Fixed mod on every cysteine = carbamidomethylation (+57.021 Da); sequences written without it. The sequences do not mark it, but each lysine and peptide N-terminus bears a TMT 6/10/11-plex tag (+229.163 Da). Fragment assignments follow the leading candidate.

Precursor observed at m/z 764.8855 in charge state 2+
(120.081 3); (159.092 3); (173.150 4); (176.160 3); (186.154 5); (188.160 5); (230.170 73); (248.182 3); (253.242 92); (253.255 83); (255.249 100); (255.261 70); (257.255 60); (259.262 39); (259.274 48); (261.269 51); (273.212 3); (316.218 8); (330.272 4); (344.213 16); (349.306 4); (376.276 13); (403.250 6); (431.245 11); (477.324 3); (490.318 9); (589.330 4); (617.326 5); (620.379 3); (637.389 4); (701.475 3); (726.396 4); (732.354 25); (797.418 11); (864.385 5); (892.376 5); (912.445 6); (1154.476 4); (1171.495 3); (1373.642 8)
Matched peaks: whole tag 230.170 | b4 732.354 | b1 344.213 | y1 376.276 | b2 431.245 | y4 797.418 | y2 490.318 | a1 316.218 | a2 403.250 | y5 912.445 | b3 617.326 | a5 864.385 | b5 892.376 | y3 637.389 | a3 589.330 | immonium F 120.081 | immonium W 159.092
Ranked matches:
- NSWDCFNK (confidence 0.99)
Molecular formula: C62[13C]8H103N15[15N]2O19S | Monoisotopic mass: 1527.7546 Da | Explained intensity: 25% | Cleavages seen: 7 of 7 | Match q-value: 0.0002 | From protein: dolichyl-diphosphooligosaccharide--protein glycotransferase (MGAL_10B040928, A0A8B6GD52)

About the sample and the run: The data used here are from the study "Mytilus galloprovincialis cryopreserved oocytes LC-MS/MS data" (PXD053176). The specimen is from Mytilus galloprovincialis. Cleavage enzyme: trypsin. Instrument of acquisition: LTQ Orbitrap Elite.